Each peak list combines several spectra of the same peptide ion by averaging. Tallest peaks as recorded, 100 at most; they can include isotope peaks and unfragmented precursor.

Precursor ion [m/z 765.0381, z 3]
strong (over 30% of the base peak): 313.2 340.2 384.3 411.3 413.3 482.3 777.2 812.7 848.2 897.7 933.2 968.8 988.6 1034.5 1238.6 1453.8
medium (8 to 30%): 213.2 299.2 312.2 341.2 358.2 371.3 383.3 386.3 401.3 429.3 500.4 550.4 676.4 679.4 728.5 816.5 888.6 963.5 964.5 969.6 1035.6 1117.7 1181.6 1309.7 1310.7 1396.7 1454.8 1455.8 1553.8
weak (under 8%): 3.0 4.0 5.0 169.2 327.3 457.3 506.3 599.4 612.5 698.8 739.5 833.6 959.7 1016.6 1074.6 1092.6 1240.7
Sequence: EEVAAVAAVGSAGFAFHEHHEK
How sure: almost certain
Other possibilities: nothing close
PTMs: none; Elemental formula: C102H149N29O32; Calculated monoisotopic mass: 2292.0923 Da; Explained intensity: 74%; Bond coverage: 17 of 21; Residues the ladder does not order: E1-V3, H20-K22
Annotated peaks: y3 = 413.3, y4 = 550.4, y5 = 679.4, y6 = 816.5, y7 = 963.5, y8 = 1034.5, y9 = 1181.6, y10 = 1238.6, y11 = 1309.7, y12 = 1396.7, y12^2 = 698.8, y13 = 1453.8, y14^2 = 777.2, y15^2 = 812.7, y16^2 = 848.2, y17^2 = 897.7, y18^2 = 933.2, y19^2 = 968.8, b3 = 358.2, b4 = 429.3, b5 = 500.4, b6 = 599.4, b8^2 = 371.3, b16^2 = 739.5, y8-18 = 1016.6, y17-18^2 = 888.6, y19-18^2 = 959.7, b4-18 = 411.3, a4 = 401.3, b3-18 or y5^2 = 340.2, b5-18 or y7^2 = 482.3, y7 13C = 964.5, y8 13C = 1035.6, y11 13C = 1310.7, y13 13C = 1454.8

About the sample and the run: The sample analysed here came from Zea mays. The data were collected using HCD fragmentation. The fragment scans are low resolution (about ±0.5 m/z).